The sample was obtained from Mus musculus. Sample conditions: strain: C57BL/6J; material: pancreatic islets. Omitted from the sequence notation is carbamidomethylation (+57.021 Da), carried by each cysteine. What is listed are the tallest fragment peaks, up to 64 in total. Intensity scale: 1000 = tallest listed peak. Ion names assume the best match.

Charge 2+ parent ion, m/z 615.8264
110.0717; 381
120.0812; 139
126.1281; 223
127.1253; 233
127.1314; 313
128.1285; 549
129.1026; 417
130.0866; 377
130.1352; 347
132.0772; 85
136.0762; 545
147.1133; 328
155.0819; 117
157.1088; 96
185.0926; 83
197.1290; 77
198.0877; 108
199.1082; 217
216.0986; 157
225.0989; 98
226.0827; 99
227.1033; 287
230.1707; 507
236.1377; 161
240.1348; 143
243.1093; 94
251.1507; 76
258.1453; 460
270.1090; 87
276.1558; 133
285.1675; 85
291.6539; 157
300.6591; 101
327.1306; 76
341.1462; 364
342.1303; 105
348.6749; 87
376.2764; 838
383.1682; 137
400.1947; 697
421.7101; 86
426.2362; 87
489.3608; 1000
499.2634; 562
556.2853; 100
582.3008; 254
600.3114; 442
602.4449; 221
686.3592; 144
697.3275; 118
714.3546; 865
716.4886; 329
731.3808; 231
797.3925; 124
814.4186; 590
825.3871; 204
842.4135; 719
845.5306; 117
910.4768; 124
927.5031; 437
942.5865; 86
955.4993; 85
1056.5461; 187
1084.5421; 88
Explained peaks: 147.1133 -> y1; 276.1558 -> y2; 285.1675 -> b2; 400.1947 -> b3; 499.2634 -> b4; 600.3114 -> b5; 300.6591 -> b5++; 714.3546 -> b6; 842.4135 -> b7; 421.7101 -> b7++; 955.4993 -> b8; 1084.5421 -> b9; 129.1026 -> y1-H2O; 130.0866 -> y1-NH3; 258.1453 -> y2-H2O; 383.1682 -> b3-NH3; 582.3008 -> b5-H2O; 291.6539 -> b5-H2O++; 697.3275 -> b6-NH3; 348.6749 -> b6-H2O++; 825.3871 -> b7-NH3; 686.3592 -> a6; 814.4186 -> a7; 927.5031 -> a8; 1056.5461 -> a9; 198.0877 -> int. TN-H2O; 216.0986 -> int. TN; 243.1093 -> int. NQ
Peptide candidates: {"RQN[Deamidated]VTNQLEK": "90%", "RQ[Deamidated]NVTNQLEK": "10%"}
The site of the modification is ambiguous.
Formula: C50H87N17O19 | Matched intensity: 48% | Cleavages seen: 8 of 9 | Protein match: Glycosyltransferase 8 domain-containing protein 1 (Glt8d1, Q6NSU3) | Stretches of unproven order: R1-Q2